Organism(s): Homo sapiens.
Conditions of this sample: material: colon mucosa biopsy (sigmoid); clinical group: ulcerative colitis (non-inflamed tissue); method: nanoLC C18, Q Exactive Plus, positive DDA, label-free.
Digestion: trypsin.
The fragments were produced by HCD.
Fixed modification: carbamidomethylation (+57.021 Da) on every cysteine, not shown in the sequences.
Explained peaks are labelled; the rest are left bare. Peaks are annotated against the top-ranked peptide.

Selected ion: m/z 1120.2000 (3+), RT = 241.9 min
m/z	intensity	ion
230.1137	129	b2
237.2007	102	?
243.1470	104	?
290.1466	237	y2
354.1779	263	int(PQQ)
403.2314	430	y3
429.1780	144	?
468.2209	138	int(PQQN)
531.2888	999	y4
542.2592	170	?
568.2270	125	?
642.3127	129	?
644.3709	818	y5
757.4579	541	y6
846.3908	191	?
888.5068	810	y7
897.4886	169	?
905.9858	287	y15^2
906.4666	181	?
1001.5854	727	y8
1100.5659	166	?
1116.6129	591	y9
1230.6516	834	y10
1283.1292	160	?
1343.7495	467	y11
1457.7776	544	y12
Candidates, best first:
- QTFSISSMSENGYDPQQNLNDLMLLQLDR via the M+1 peak (0.80)
- QTFSISSMSEN[+0.9840]GYDPQQNLNDLMLLQLDR (0.05)
From protein: Azurocidin (AZU1, P20160)
Neutral mass: 3357.578 Da (M+1 peak)